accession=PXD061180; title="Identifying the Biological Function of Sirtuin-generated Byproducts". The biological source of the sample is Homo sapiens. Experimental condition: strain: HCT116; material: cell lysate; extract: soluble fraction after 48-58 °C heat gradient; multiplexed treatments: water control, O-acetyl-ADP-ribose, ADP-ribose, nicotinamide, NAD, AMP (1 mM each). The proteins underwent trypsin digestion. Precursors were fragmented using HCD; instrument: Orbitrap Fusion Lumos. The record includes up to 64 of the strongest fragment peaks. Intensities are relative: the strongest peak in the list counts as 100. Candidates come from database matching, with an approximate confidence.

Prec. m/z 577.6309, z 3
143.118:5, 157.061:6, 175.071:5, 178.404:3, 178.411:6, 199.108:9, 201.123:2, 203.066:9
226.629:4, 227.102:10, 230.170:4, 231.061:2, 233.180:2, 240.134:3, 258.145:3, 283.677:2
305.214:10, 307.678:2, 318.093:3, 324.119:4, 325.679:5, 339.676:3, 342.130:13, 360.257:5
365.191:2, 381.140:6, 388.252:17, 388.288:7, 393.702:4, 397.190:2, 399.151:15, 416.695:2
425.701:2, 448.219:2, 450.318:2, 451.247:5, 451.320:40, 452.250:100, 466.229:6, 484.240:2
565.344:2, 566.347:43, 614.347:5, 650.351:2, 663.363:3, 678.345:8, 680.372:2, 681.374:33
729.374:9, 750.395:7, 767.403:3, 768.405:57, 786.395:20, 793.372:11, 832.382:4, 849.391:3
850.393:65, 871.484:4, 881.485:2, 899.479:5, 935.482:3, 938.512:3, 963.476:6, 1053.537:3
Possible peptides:
1. [TMTpro]-M[Oxidation]PEDGLSDDK[TMTpro]	99%
Calculated mass: 1729.8690 Da | Explained intensity: 81% | Bonds covered: 8 of 9 | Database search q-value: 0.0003 | Protein: Caldesmon (CALD1, Q05682) | Organism: Homo sapiens | Observed mass: 1729.871 Da
Assigned peaks:
- int SD-CO, 175.071
- int PE-CO, 199.108
- int LS, 201.123
- int SD, 203.066
- int PE, 227.102
- int DD, 231.061
- int GLS-H2O, 240.134
- int GLS, 258.145
- y(2)²⁺, 283.677
- cleaved tag, 305.214
- int SDD, 318.093
- int PED-H2O, 324.119
- int PED, 342.130
- int PEDG, 399.151
- y(1), 451.320
- b(1), 452.250
- y(2), 566.347
- b(3)-CH4SO, 614.347
- a(3), 650.351
- y(3)-H2O, 663.363
- b(3), 678.345
- y(3), 681.374
- b(4)-CH4SO, 729.374
- y(4)-H2O, 750.395
- y(4), 768.405
- b(5)-CH4SO, 786.395
- b(4), 793.372
- b(5)-H2O, 832.382
- b(5), 850.393
- y(5), 881.485
- b(6)-CH4SO, 899.479
- a(6), 935.482
- y(6), 938.512
- b(6), 963.476
- y(7), 1053.537